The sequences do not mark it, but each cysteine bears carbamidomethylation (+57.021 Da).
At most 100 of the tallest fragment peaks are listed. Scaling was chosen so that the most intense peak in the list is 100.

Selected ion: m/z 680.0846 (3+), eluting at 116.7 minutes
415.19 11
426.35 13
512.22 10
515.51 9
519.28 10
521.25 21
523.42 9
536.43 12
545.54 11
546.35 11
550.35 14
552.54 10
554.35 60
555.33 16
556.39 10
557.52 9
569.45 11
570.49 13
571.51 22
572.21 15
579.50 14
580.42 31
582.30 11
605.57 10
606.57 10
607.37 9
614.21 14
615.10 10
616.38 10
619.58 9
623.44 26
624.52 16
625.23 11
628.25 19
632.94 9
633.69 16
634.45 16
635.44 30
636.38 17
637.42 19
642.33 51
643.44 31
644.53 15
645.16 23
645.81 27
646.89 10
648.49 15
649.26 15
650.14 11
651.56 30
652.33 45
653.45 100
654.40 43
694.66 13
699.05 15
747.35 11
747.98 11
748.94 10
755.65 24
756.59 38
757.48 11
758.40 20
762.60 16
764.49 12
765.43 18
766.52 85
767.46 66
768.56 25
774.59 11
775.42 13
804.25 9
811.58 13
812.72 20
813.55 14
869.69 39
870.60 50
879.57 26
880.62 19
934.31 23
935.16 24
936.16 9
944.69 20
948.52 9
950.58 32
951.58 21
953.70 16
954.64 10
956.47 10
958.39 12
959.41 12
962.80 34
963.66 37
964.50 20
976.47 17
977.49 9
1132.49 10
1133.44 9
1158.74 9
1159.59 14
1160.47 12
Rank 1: LGEDLNK[Label:2H(4)]WQALLVQIR[Label:13C(6)]K[Label:2H(4)]
Estimated probability: 0.99
Mods: a SILAC label on K7, a heavy SILAC label on R16 and a SILAC label on K17
Precursor error: +1.9 ppm
Matched intensity: 33%
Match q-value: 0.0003
Protein's organism: Homo sapiens
Neutral mass: 2037.232 Da
Annotation:
653.45  y5
766.52  y6
554.35  y4
642.33  b6
654.40  y5+i
962.80  y16^2
950.58  y8
580.42  b10^2
635.44  y5-H2O
879.57  y7
951.58  y8+i
812.72  y13^2
944.69  b16^2
555.33  y4+i
699.05  y11^2
1159.59  b10
426.35  y3
1160.47  b10+i
415.19  b4
625.23  b6-NH3
632.94  y10^2

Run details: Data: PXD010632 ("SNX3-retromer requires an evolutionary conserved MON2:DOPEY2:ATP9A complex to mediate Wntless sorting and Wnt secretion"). Taxon: Homo sapiens. Conditions of this sample: strain: RPE-1; material: cell lysate; extract: GFP nanotrap immunoprecipitation; silac channels: GFP (light), GFP-SNX3 (medium), GFP-SNX12 (heavy). Cleavage enzyme: trypsin. Fragment spectra were generated by CID and measured on LTQ Orbitrap Velos. Low-resolution MS/MS; allow 0.5 m/z on fragment masses.